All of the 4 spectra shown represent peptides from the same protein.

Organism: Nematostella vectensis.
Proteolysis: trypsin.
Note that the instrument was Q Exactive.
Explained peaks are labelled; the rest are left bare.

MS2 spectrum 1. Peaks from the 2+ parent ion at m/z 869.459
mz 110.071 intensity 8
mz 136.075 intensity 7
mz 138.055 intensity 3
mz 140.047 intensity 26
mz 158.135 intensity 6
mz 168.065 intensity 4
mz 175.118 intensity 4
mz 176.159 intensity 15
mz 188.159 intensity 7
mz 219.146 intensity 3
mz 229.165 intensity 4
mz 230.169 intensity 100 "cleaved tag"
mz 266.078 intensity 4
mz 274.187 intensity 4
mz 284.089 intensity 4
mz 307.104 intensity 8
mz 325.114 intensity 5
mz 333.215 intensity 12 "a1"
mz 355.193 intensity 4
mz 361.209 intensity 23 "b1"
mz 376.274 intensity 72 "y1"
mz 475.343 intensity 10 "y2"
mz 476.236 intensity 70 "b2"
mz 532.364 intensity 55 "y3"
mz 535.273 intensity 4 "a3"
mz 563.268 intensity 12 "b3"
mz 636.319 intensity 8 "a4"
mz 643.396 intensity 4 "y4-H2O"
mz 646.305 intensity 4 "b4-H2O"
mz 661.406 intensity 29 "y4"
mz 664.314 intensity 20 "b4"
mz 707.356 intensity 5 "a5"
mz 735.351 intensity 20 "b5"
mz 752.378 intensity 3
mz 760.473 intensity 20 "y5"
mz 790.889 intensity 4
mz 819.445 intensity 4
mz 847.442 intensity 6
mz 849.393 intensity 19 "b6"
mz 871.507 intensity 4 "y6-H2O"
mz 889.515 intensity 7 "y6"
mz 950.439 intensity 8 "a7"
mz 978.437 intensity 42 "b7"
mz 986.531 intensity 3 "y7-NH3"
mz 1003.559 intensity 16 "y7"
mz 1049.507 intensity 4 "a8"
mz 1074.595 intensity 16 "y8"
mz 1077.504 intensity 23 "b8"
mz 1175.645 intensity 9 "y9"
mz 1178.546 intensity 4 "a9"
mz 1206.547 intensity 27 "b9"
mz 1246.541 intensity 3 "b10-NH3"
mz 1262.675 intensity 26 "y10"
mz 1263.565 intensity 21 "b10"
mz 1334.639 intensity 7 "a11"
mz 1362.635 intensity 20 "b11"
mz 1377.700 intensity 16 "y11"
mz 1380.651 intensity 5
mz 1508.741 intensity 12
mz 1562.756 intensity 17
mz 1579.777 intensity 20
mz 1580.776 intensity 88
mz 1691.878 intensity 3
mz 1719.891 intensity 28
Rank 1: [TMT6plex]-MDSTANEVEGVK[TMT6plex] (0.99)

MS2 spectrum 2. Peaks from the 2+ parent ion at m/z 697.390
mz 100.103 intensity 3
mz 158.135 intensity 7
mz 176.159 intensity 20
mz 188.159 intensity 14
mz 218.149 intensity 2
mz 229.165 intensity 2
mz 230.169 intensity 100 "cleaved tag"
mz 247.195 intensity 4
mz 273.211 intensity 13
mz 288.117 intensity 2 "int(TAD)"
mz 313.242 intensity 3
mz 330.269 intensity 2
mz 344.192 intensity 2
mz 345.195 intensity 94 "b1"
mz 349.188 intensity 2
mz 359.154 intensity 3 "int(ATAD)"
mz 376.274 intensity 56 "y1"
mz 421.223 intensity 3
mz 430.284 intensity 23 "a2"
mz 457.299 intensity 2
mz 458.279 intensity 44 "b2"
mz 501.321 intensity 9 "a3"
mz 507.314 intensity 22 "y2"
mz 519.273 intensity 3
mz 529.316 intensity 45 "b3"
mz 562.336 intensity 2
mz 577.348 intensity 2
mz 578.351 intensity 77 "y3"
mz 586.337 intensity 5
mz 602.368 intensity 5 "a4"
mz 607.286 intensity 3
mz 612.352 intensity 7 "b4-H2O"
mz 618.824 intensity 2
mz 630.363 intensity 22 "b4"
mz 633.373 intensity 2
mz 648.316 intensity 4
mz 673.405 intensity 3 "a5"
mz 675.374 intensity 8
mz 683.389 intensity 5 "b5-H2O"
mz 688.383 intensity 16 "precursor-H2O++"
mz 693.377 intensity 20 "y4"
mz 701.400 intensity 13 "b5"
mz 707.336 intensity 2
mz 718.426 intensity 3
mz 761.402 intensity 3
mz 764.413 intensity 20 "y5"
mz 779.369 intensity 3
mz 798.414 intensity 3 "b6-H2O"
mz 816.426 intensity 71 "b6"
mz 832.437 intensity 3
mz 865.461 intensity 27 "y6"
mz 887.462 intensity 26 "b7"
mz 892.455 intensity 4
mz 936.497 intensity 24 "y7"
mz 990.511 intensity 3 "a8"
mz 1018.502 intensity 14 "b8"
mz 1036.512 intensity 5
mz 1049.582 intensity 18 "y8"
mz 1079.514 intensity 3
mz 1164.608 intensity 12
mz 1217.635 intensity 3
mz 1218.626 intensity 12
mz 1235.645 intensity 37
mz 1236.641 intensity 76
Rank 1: [TMT6plex]-DLATADAMK[TMT6plex] (0.99)

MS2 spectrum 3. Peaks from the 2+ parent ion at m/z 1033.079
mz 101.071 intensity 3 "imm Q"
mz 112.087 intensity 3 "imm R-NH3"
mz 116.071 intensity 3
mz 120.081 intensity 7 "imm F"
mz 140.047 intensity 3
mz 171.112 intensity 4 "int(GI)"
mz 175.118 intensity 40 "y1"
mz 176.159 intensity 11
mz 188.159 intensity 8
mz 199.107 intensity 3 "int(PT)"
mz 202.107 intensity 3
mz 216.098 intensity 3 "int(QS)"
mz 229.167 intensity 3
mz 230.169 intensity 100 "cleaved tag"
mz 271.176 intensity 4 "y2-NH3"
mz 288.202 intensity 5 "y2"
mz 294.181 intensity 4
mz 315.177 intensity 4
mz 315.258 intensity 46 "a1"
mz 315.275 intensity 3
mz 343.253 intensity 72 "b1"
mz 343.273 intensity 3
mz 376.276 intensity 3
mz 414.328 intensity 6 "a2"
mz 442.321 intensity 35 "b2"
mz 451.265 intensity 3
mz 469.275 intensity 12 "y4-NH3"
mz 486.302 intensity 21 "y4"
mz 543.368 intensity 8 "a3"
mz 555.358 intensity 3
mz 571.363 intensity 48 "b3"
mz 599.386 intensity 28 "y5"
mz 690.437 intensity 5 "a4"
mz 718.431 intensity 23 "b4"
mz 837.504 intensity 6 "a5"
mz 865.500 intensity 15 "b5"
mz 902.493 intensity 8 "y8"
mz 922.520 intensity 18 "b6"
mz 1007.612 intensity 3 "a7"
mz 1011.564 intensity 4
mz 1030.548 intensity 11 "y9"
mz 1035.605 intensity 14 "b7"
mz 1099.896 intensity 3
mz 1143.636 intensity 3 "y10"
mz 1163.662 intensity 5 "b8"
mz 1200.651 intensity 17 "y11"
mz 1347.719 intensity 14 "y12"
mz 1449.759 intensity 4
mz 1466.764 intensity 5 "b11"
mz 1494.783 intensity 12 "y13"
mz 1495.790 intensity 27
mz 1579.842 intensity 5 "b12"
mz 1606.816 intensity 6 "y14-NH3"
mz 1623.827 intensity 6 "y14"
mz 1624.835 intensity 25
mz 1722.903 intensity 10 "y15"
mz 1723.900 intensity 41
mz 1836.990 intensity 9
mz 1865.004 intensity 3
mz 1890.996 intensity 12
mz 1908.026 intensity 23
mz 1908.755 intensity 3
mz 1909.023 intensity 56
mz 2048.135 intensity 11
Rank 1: [TMT6plex]-IVEFFGIQSSELPTIR (0.99)

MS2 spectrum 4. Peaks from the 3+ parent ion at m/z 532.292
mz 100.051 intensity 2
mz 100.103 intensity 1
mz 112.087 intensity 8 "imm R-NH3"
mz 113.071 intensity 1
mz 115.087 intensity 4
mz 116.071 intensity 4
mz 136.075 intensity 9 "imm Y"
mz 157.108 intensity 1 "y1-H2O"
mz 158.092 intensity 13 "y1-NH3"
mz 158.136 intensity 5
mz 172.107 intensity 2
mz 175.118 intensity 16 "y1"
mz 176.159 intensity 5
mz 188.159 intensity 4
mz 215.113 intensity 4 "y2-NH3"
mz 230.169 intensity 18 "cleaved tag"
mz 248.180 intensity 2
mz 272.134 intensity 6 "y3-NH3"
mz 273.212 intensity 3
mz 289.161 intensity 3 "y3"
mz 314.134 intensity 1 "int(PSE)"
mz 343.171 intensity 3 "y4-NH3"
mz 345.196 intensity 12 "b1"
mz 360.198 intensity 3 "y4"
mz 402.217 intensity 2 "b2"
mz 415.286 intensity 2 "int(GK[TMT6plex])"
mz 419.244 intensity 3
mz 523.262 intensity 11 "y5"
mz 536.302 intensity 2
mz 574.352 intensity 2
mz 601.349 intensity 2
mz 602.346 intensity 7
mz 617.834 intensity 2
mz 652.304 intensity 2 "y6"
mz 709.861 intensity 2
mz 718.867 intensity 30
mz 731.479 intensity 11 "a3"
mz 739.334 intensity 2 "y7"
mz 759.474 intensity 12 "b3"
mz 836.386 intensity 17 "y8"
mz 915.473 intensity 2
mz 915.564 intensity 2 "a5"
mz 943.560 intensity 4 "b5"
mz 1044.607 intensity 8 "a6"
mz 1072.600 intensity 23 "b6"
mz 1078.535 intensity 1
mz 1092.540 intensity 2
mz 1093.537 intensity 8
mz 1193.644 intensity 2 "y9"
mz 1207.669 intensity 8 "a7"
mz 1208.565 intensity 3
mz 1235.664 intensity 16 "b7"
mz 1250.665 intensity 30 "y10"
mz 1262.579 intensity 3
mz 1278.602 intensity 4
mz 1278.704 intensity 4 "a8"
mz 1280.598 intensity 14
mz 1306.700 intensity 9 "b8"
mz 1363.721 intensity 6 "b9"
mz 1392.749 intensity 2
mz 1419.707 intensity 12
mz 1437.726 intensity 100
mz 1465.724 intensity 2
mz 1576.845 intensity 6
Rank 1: [TMT6plex]-DGK[TMT6plex]PSEYAGGR (0.99)

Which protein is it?
Protein disulfide-isomerase (NEMVEDRAFT_v1g118540, A7SHH5).

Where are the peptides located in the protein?
DGKPSEYAGGR (107-117), DLATADAMK (136-144), IVEFFGIQSSELPTIR (297-312), MDSTANEVEGVK (422-433).

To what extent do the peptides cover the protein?
The peptides include 48 of the 481 residues of the protein (10%).